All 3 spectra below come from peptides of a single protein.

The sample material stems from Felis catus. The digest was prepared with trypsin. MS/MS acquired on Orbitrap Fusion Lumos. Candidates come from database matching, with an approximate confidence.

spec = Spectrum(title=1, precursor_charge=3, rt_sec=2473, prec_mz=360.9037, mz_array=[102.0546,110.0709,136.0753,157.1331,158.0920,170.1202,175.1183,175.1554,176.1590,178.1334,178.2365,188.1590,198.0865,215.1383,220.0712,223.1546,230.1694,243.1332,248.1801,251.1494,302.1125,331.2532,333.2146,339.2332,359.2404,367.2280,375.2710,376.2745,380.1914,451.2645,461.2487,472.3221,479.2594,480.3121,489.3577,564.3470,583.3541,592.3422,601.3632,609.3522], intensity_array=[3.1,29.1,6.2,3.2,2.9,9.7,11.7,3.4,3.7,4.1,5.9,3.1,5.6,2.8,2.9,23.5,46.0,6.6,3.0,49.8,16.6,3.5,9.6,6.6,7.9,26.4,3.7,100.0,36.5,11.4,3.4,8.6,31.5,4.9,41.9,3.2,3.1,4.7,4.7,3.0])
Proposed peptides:
#1 HLEVLIK[+229.1629] | 0.99
Assigned peaks:
  102.05 immonium E
  110.07 immonium H
  215.14 int. LE-CO
  223.15 a2
  230.17 cleaved tag
  243.13 int. LE
  251.15 b2
  376.27 y1
  380.19 b3
  451.26 a4
  461.25 b4-H2O
  472.32 y6 2+
  479.26 b4
  489.36 y2
  564.35 a5
  592.34 b5

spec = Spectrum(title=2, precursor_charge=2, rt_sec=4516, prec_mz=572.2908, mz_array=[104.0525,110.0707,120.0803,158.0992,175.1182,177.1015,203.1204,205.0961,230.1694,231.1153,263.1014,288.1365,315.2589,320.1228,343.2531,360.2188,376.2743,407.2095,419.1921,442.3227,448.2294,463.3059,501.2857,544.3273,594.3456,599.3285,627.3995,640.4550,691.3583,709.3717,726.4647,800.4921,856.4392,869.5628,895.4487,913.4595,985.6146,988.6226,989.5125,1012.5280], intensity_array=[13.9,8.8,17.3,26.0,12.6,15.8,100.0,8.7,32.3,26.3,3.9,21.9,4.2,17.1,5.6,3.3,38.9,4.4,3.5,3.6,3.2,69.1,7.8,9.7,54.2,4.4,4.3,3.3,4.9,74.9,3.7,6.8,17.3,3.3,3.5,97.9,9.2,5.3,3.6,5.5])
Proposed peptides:
#1 MVGFDMSK[+229.1629] | 0.99
Assigned peaks:
  104.05 immonium M
  120.08 immonium F
  177.10 int. GF-CO
  203.12 a2
  205.10 int. GF
  230.17 cleaved tag
  231.12 b2
  263.10 int. FD
  288.14 b3
  320.12 int. GFD
  376.27 y1
  419.19 int. VGFD
  448.23 y6-H2O 2+
  463.31 y2
  594.35 y3
  691.36 y4-H2O
  709.37 y4
  856.44 y5
  895.45 y6-H2O
  913.46 y6
  1012.53 y7

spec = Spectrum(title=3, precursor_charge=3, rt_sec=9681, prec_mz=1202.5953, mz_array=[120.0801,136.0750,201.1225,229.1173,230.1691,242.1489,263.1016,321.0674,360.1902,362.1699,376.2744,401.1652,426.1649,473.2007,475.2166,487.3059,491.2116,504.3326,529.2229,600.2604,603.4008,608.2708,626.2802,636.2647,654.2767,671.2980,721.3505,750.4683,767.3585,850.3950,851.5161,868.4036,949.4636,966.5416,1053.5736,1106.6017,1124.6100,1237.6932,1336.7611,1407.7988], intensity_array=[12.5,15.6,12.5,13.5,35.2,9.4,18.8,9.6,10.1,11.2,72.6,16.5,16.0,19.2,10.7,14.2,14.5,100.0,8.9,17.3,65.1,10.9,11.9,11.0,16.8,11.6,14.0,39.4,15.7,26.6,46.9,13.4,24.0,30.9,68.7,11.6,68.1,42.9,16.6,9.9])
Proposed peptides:
#1 EVFDYLTVLQC[+57.0215]C[+57.0215]PTSDGAAAAVLASDTFVQK[+229.1629] | 0.99
Assigned peaks:
  120.08 immonium F
  136.08 immonium Y
  201.12 a2
  229.12 b2
  230.17 cleaved tag
  242.15 int. LQ
  263.10 int. FD
  321.07 int. C[+57.0215]C[+57.0215]
  362.17 int. VFD
  376.27 y1
  401.17 int. PTSD
  426.16 int. FDY
  473.20 b4-H2O
  487.31 y2-NH3
  491.21 b4
  504.33 y2
  529.22 int. PTSDGA
  603.40 y3
  626.28 a5
  636.26 b5-H2O
  654.28 b5
  750.47 y4
  767.36 b6
  850.40 b7-H2O
  851.52 y5
  868.40 b7
  949.46 b8-H2O
  966.54 y6
  1053.57 y7
  1106.60 y8-H2O
  1124.61 y8
  1237.69 y9
  1336.76 y10
  1407.80 y11

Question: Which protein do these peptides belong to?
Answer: Sterol carrier protein 2 (SCP2, A0ABI7ZBT2).

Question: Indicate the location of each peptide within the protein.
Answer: HLEVLIK (161-167), EVFDYLTVLQCCPTSDGAAAAVLASDTFVQK (232-262), MVGFDMSK (293-300).

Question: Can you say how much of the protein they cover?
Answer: 46 of the 562 residues, or 8%.